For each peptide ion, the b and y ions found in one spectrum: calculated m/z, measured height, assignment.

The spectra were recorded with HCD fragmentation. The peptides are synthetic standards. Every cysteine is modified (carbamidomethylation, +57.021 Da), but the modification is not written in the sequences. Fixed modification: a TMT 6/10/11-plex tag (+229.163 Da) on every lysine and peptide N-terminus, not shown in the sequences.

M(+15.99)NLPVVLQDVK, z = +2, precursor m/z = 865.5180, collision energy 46
376.276,862 <y1>;
377.206,246 <b1>;
475.344,999 <y2>;
491.249,287 <b2>;
590.371,246 <y3>;
604.333,110 <b3>;
718.430,192 <y4>;
800.454,27 <b5>;
831.514,178 <y5>;
930.582,82 <y6>;
1126.703,55 <y8>

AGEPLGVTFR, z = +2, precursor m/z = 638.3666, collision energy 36
175.119,549 <y1>;
301.207,280 <b1>;
322.187,90 <y2>;
358.229,150 <b2>;
423.235,60 <y3>;
487.271,809 <b3>;
488.267,40 <y9^2>;
579.325,100 <y5>;
584.324,120 <b4>;
692.409,20 <y6>;
697.408,320 <b5>;
754.430,699 <b6>;
789.462,999 <y7>;
853.498,340 <b7>;
918.504,20 <y8>;
954.546,240 <b8>;
975.526,460 <y9>;
1101.614,160 <b9>

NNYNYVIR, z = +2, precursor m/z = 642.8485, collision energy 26
175.119,999 <y1>;
288.203,90 <y2>;
344.213,190 <b1>;
387.271,30 <y3>;
458.256,130 <b2>;
550.335,80 <y4>;
621.319,190 <b3>;
664.378,60 <y5>;
735.362,370 <b4>;
898.426,509 <b5>;
941.484,160 <y7>;
997.494,649 <b6>;
1110.578,490 <b7>

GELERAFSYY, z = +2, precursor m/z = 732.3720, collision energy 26
182.081,120 <y1>;
345.145,250 <y2>;
407.735,270 <b5^2>;
416.234,290 <b2>;
443.253,100 <b6^2>;
516.787,240 <b7^2>;
529.318,130 <b3>;
560.303,310 <b8^2>;
641.835,999 <b9^2>;
658.361,400 <b4>;
806.383,360 <y6>;
1048.510,230 <y8>;
1177.552,80 <y9>

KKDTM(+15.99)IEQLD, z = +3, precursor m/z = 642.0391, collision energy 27
134.045,143 <y1>;
247.129,535 <y2>;
375.187,107 <y3>;
530.360,642 <b3^2>;
580.884,71 <b4^2>;
654.402,178 <b5^2>;
710.944,250 <b6^2>;
775.465,713 <b7^2>;
839.494,999 <b8^2>;
896.036,36 <b9^2>

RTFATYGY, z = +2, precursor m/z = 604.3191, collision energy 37
182.081,999 <y1>;
239.103,809 <y2>;
353.216,250 <b4^2>;
386.271,150 <b1>;
402.166,140 <y3>;
403.740,679 <b5^2>;
485.271,480 <b6^2>;
487.319,50 <b2>;
513.782,559 <b7^2>;
634.387,150 <b3>;
705.424,360 <b4>;
806.472,749 <b5>;
969.536,190 <b6>;
1026.557,280 <b7>

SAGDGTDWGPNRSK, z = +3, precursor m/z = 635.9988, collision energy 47
310.208,40 <y3^2>;
317.202,769 <b1>;
376.276,559 <y1>;
388.239,400 <b2>;
415.756,120 <y5^2>;
444.267,200 <y6^2>;
445.261,310 <b3>;
463.308,779 <y2>;
537.306,809 <y7^2>;
560.288,999 <b4>;
617.309,280 <b5>;
619.409,20 <y3>;
673.854,90 <y10^2>;
718.357,160 <b6>;
833.384,679 <b7>;
887.526,90 <y6>;
1019.463,30 <b8>;
1073.605,100 <y7>;
1076.485,50 <b9>

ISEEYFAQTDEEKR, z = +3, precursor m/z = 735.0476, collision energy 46
175.119,410 <y1>;
266.692,180 <y2^2>;
331.213,40 <y3^2>;
343.254,330 <b1>;
395.735,110 <y4^2>;
430.286,230 <b2>;
503.772,10 <y6^2>;
532.377,140 <y2>;
559.329,500 <b3>;
688.371,999 <b4>;
790.462,130 <y4>;
851.435,410 <b5>;
905.489,30 <y5>;
998.503,110 <b6>;
1006.537,50 <y6>;
1069.540,30 <b7>;
1134.595,30 <y7>;
1205.632,60 <y8>;
1352.701,30 <y9>;
1515.764,20 <y10>